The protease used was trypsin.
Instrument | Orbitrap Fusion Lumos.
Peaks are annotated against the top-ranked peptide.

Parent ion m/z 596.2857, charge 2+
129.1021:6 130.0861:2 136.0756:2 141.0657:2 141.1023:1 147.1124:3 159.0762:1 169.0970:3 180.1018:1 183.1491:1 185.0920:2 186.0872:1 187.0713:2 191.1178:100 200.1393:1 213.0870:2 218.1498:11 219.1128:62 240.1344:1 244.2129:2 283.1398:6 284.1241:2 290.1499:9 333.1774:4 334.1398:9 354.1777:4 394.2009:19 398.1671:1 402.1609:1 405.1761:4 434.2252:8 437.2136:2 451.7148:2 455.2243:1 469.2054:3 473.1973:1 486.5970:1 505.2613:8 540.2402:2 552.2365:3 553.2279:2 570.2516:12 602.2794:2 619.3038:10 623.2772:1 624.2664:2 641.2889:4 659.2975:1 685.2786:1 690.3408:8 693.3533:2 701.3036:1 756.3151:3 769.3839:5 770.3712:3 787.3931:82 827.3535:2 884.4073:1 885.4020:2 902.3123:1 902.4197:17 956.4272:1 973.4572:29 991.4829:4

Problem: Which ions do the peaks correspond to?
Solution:
* 147.1124 = y1
* 218.1498 = y2
* 333.1774 = y3
* 434.2252 = y4
* 505.2613 = y5
* 619.3038 = y6
* 690.3408 = y7
* 787.3931 = y8
* 394.2009 = y8++
* 902.4197 = y9
* 451.7148 = y9++
* 973.4572 = y10
* 219.1128 = b2
* 290.1499 = b3
* 405.1761 = b4
* 129.1021 = y1-H2O
* 130.0861 = y1-NH3
* 200.1393 = y2-H2O
* 602.2794 = y6-NH3
* 769.3839 = y8-H2O
* 770.3712 = y8-NH3
* 884.4073 = y9-H2O
* 885.4020 = y9-NH3
* 191.1178 = a2
* 141.1023 = PA-CO internal
* 159.0762 = AD-CO internal
* 169.0970 = PA internal
* 185.0920 = DP-CO internal
* 186.0872 = AN internal
* 187.0713 = AD internal
* 213.0870 = DP internal
* 283.1398 = PAN internal
* 284.1241 = ADP internal
* 334.1398 = FAD internal
* 354.1777 = PANA internal
* 398.1671 = DPAN internal
* 402.1609 = NATD internal
* 455.2243 = PANAT internal
* 570.2516 = PANATD internal

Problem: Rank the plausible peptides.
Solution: AFADPANATDAK [confident]